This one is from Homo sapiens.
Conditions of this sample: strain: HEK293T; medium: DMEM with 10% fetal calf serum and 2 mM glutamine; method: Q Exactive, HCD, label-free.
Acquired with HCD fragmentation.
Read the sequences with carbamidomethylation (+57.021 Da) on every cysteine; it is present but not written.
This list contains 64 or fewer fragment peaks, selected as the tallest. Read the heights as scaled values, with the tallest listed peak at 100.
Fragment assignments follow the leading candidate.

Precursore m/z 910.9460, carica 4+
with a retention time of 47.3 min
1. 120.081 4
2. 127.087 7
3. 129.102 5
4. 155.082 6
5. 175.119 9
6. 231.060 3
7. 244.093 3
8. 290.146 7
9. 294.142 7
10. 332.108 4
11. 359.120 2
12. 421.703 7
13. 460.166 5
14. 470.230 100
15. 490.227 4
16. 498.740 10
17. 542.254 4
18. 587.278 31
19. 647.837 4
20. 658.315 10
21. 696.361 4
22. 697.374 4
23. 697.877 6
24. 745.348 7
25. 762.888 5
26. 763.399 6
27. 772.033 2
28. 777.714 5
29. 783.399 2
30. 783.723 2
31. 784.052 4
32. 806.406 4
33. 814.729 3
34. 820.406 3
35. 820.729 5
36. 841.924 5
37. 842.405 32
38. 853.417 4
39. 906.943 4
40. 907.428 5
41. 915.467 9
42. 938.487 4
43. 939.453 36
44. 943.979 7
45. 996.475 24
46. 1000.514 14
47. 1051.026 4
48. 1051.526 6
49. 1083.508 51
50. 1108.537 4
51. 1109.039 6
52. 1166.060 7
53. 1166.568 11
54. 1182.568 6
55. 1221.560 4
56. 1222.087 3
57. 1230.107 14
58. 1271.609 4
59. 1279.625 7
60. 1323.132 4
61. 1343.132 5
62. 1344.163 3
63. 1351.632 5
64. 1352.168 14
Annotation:
- 175.119: y1
- 290.146: y2
- 490.227: y4
- 587.278: y5
- 294.142: y5^2+
- 658.315: y6
- 745.348: y7
- 842.405: y8
- 421.703: y8^2+
- 939.453: y9
- 470.230: y9^2+
- 996.475: y10
- 498.740: y10^2+
- 1083.508: y11
- 542.254: y11^2+
- 1182.568: y12
- 696.361: b6
- 938.487: b8
- 647.837: b11^2+
- 697.374: b12^2+
- 762.888: b13^2+
- 806.406: b14^2+
- 841.924: b15^2+
- 915.467: b16^2+
- 943.979: b17^2+
- 1000.514: b18^2+
- 1051.026: b19^2+
- 1108.537: b20^2+
- 1166.060: b21^2+
- 777.714: b21^3+
- 1230.107: b22^2+
- 820.406: b22^3+
- 1279.625: b23^2+
- 853.417: b23^3+
- 1323.132: b24^2+
- 1351.632: b25^2+
- 1222.087: y24-18^2+
- 906.943: b16-17^2+
- 1221.560: b22-17^2+
- 1343.132: b25-17^2+
- 127.087: int GP-28
- 155.082: int GP
- 231.060: int DD
- 244.093: int QD
- 332.108: int TDD
- 359.120: int DDQ
- 460.166: int TDDQ
- 120.081: F immonium
- 697.877: b12^2+ isotope
- 1051.526: b19^2+ isotope
- 1109.039: b20^2+ isotope
- 1166.568: b21^2+ isotope
Rank 1: PLKNQDEINKNVMSAFGLTDDQVSGPPSAPAEDR
P(correct): 99%
Mods: none
Monoisotopic mass: 3639.7475 Da
Bonds covered: 24 of 33
Observed mass: 3639.755 Da